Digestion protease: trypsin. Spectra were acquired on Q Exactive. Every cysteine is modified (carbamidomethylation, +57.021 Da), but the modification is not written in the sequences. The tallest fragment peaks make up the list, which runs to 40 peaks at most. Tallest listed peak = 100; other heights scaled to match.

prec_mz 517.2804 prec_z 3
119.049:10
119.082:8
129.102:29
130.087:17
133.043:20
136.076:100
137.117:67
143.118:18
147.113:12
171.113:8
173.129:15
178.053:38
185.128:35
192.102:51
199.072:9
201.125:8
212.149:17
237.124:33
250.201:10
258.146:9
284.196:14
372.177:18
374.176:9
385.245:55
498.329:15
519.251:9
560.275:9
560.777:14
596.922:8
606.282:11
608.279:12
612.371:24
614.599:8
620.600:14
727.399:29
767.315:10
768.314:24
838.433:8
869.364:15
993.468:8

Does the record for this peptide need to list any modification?
Yes - a heavy SILAC label on K2 and a heavy SILAC label on R13.

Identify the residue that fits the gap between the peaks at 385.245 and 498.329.
Taking the difference yields 113.084, in agreement with leucine or isoleucine (L/I), residue mass 113.084.

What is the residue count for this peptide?
Residues: 13.

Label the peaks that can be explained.
185.128 (y1); 250.201 (b2); 284.196 (y2); 385.245 (y3); 498.329 (y4); 612.371 (y5); 727.399 (y6); 838.433 (y7-NH3)

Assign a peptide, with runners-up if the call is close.
LK[+8.0142]ESQTQDNITVR[+10.0083] [0.99]

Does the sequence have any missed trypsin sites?
No, none.

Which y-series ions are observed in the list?
y1, y2, y3, y4, y5 and y6.